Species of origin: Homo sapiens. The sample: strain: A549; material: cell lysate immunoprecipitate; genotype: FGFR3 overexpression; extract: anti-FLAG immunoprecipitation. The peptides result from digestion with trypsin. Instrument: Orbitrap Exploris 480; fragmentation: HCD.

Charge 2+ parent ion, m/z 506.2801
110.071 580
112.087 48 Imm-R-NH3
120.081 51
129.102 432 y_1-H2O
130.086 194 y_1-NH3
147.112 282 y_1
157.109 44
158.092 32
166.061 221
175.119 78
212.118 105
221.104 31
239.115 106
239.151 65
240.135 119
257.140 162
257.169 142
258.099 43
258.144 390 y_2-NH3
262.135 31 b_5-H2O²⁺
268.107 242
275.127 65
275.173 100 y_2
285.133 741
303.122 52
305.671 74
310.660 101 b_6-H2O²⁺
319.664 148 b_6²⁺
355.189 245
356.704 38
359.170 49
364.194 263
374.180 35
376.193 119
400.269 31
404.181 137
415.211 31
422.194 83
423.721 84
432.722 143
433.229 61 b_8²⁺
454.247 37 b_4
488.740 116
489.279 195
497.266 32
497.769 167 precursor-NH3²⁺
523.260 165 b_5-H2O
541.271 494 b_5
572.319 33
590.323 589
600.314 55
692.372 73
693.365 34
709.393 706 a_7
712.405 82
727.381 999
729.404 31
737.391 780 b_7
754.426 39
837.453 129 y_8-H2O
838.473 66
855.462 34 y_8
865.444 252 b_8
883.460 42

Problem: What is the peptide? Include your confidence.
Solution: RPEASPVQK, probability 99%
Looks chimeric with: FHHTIGGSR [z=2] - 175.119: y_1, 285.133: b_2, 376.193: y_4, 422.194: b_3, 489.279: y_5, 590.323: y_6, 727.381: y_7